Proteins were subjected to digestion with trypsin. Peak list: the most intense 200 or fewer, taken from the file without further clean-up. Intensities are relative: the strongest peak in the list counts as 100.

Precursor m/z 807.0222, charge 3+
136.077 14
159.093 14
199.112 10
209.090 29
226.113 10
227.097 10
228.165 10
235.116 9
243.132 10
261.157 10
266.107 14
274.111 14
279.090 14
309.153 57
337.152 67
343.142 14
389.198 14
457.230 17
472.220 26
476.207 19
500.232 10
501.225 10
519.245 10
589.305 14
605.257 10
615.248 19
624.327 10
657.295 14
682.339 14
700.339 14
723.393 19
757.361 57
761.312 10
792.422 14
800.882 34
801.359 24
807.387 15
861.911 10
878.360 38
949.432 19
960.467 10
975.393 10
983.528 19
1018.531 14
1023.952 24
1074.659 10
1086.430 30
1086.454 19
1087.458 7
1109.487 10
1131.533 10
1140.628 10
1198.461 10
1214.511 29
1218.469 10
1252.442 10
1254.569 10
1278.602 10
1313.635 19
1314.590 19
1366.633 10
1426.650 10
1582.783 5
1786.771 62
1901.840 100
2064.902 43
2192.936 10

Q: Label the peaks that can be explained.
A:
imm(Y): 136.077
imm(W): 159.093
a2: 199.112
b2-H2O: 209.090
b2: 227.097
int(EL): 243.132
b3-H2O: 266.107
b4-H2O: 337.152
y4: 476.207
b6-H2O: 615.248
y11++: 657.295
y13++: 757.361
y14++: 800.882
prec-NH3+++: 801.359
y7: 878.360
b9-H2O: 975.393
y17-H2O++: 1023.952
y9: 1086.454
y9 isotope: 1087.458
y10: 1214.511
y12: 1426.650
y15: 1786.771
y16: 1901.840
y17: 2064.902
y19: 2192.936

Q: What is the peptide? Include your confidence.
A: EPGAYDWSSIVQHAC(cam)ELEGDR
Est. probability: 99%

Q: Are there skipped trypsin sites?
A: None were missed.